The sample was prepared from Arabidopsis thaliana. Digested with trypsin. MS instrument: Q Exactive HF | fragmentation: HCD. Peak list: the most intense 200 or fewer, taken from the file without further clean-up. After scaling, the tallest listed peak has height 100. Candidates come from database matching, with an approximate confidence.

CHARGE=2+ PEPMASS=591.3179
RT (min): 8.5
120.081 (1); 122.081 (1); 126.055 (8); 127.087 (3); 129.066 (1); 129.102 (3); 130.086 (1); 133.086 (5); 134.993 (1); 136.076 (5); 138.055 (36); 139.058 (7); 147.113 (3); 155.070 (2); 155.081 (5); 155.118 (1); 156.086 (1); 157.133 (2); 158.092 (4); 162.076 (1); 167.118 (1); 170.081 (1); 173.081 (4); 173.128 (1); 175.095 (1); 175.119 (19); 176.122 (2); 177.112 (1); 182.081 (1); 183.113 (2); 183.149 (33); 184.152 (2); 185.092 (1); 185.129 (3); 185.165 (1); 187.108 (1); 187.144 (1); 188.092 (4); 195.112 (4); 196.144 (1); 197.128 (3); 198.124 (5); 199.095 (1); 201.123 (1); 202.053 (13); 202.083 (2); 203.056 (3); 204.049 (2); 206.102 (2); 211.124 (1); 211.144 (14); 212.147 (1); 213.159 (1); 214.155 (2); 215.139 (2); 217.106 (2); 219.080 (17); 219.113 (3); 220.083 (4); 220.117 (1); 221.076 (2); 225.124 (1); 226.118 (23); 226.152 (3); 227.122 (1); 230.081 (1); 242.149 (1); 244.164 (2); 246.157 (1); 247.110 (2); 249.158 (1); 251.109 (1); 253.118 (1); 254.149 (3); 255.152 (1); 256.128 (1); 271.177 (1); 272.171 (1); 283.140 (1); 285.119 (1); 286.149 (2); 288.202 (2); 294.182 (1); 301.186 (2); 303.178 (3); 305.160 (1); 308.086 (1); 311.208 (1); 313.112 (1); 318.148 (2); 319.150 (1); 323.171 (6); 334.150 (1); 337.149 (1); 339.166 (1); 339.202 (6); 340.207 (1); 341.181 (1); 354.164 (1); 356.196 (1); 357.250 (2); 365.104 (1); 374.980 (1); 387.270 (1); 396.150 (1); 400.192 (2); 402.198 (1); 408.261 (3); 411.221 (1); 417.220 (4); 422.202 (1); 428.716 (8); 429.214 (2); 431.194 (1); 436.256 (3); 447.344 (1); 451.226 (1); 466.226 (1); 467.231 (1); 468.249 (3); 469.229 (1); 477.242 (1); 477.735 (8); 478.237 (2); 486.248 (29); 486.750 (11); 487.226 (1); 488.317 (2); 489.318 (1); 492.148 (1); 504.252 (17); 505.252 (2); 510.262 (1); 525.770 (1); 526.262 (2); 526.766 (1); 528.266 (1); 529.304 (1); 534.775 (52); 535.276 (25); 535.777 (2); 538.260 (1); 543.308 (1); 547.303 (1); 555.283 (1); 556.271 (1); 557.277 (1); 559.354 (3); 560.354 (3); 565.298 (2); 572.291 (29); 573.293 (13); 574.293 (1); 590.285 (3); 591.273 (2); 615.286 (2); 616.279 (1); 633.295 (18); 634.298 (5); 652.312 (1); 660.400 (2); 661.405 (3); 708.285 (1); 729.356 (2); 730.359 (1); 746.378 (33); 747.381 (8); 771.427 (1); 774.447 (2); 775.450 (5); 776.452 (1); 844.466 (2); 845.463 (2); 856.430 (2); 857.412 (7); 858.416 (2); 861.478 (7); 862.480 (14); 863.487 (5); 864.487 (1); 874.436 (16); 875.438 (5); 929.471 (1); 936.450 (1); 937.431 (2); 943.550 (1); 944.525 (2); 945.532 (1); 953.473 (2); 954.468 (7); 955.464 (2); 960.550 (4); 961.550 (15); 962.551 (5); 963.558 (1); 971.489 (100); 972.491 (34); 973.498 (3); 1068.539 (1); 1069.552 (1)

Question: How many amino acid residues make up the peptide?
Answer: 11 residues long.

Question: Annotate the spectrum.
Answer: 175.119: y1 +R, 246.157: y2 +A, 303.178: y3 +G, 417.220: y4 +N, 504.252: y5 +S, 633.295: y6 +E, 746.378: y7 +L, 874.436: y8 +Q, 971.489: y9 +P, 486.248: y9(2+), 1068.539: y10 +P, 534.775: y10(2+), 211.144: b2 +LP, 436.256: b4 +PQ, 158.092: y1-NH3, 286.149: y3-NH3, 400.192: y4-NH3, 487.226: y5-NH3, 615.286: y6-H2O, 729.356: y7-NH3, 856.430: y8-H2O, 857.412: y8-NH3, 428.716: y8-H2O(2+), 953.473: y9-H2O, 954.468: y9-NH3, 477.242: y9-H2O(2+), 477.735: y9-NH3(2+), 525.770: y10-H2O(2+), 526.262: y10-NH3(2+), 183.149: a2, 408.261: a4, 129.066: internal-GA, 167.118: internal-PP-CO, 195.112: internal-PP, 198.124: internal-PQ-CO, 202.083: internal-SN, 214.155: internal-QL-CO, 226.118: internal-PQ, 242.149: internal-QL, 323.171: internal-PPQ, 339.202: internal-PQL, 565.298: internal-PPQLE, 176.122: y1 M+1, 184.152: a2 M+1, 212.147: b2 M+1, 227.122: internal-PQ M+1, 340.207: internal-PQL M+1, 429.214: y8-H2O(2+) M+1, 478.237: y9-NH3(2+) M+1, 486.750: y9(2+) M+1, 505.252: y5 M+1, 526.766: y10-NH3(2+) M+1, 535.276: y10(2+) M+1, 535.777: y10(2+) M+2, 634.298: y6 M+1, 730.359: y7-NH3 M+1, 747.381: y7 M+1, 858.416: y8-NH3 M+1, 875.438: y8 M+1, 955.464: y9-NH3 M+1, 972.491: y9 M+1, 973.498: y9 M+2, 1069.552: y10 M+1

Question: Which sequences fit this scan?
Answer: LPPQLESNGAR, 0.99

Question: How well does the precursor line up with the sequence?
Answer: The expected m/z is 591.3173, making the error +1.0 ppm.

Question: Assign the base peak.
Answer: Ion y9 is the peak at m/z 971.489: the last 9 residues (PQLESNGAR), charge 1+.

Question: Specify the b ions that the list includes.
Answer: b2 and b4.